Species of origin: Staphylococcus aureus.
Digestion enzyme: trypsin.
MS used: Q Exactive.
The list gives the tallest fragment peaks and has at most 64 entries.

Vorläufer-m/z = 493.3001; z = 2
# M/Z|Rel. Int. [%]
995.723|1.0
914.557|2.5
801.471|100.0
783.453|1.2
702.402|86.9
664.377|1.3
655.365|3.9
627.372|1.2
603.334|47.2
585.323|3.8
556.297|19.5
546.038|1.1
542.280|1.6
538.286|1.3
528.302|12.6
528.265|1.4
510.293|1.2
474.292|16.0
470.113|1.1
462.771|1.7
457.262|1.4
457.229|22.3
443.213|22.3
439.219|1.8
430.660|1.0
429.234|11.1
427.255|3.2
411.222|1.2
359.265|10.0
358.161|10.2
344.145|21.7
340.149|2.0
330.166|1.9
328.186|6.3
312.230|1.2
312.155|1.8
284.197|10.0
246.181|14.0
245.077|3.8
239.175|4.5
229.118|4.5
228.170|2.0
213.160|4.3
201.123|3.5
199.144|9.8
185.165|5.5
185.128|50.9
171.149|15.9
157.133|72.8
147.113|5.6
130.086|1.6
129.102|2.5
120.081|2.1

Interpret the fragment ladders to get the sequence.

The uncharged mass of the precursor at m/z 493.3001 (2+) is 984.586 Da.

With water plus a proton (19.018) as the starting point, the y ladder from the C-terminus reads:
y1 147.113: +128.095 = K
y2 246.181: +99.068 = V
y3 359.265: +113.084 = L/I
y4 474.292: +115.027 = D
y5 603.334: +129.042 = E
y6 702.402: +99.068 = V
y7 801.471: +99.069 = V
y8 914.557: +113.086 = L/I
Spacing between the final y ion and MH+: 71.04 = A

With a proton (1.007) as the starting point, the b ladder from the N-terminus reads:
b2 185.128: +184.121 = maybe A + L/I; order not shown
b3 284.197: +99.069 = V

Calculated mass 984.586 Da; matched peptide ALVVEDIVK. The steps do not tell L from I, so the letters chosen there are not shown by the ladders.

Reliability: 99%
Peak labels: y1-H2O+ 129.10, y1-NH3+ 130.09, y1+ 147.11, a2+ 157.13, VV-CO internal 171.15, b2+ 185.13, LV-CO internal 185.17, VV internal 199.14, VE-CO internal 201.12, LV internal 213.16, y2-H2O+ 228.17, VE internal 229.12, ED internal 245.08, y2+ 246.18, b3+ 284.20, LVV internal 312.23, VVE internal 328.19, EDI-H2O internal 340.15, VED internal 344.15, EDI internal 358.16, y3+ 359.27, VVED internal 443.21, VEDI internal 457.23, y4-NH3+ 457.26, y4+ 474.29, y5-H2O+ 585.32, y5+ 603.33, y6+ 702.40, y7-H2O+ 783.45, y7+ 801.47, y8+ 914.56